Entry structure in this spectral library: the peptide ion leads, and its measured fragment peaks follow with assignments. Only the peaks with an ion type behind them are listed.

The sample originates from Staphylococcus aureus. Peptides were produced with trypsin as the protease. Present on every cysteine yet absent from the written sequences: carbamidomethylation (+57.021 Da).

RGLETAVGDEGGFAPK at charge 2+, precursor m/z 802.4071
120.081: I = 27 immonium F
129.102: I = 15 y1-18
130.086: I = 5 y1-17
147.113: I = 14 y1
226.155: I = 17 y2-18
244.166: I = 100 y2
315.202: I = 17 y3
456.257: I = 4 b4
462.273: I = 2 y4
519.294: I = 3 y5
543.264: I = 4 b11^2+
557.308: I = 2 b5
571.775: I = 7 b12^2+
576.314: I = 7 y6
628.344: I = 5 b6
705.357: I = 12 y7
727.411: I = 8 b7
784.436: I = 3 b8
793.407: I = 4 precursor-18^2+
793.898: I = 14 precursor-17^2+
877.411: I = 4 y9
899.458: I = 23 b9
976.466: I = 3 y10
1028.505: I = 8 b10
1085.514: I = 4 b11
1142.543: I = 29 b12
1148.553: I = 3 y12
1261.623: I = 7 a13
1289.618: I = 17 b13
1332.656: I = 30 a14
1360.650: I = 68 b14
Probability correct: 99%

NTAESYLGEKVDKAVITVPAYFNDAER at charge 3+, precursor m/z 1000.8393
216.099: I = 17 b2
269.125: I = 3 b3-18
287.135: I = 5 b3
375.200: I = 6 y3
398.166: I = 2 b4-18
416.179: I = 6 b4
485.200: I = 3 b5-18
503.210: I = 3 b5
541.751: I = 8 y9^2+
648.265: I = 4 b6-18
666.277: I = 3 b6
745.374: I = 3 b14-17^2+
751.342: I = 5 y6
753.879: I = 3 b14^2+
754.377: I = 4 b14^2+ isotope
779.367: I = 3 b7
803.410: I = 4 b15^2+
901.977: I = 3 b17-17^2+
914.403: I = 6 y7
951.007: I = 3 b18-18^2+
960.017: I = 2 b18^2+
960.510: I = 3 b18^2+ isotope
985.443: I = 4 y8
1082.494: I = 100 y9
1181.561: I = 9 y10
1192.599: I = 2 b11
1282.614: I = 17 y11
1283.613: I = 18 y11 isotope
1395.693: I = 8 y12
1396.698: I = 9 y12 isotope
1494.778: I = 3 y13
1495.772: I = 3 y13 isotope
Probability correct: 99%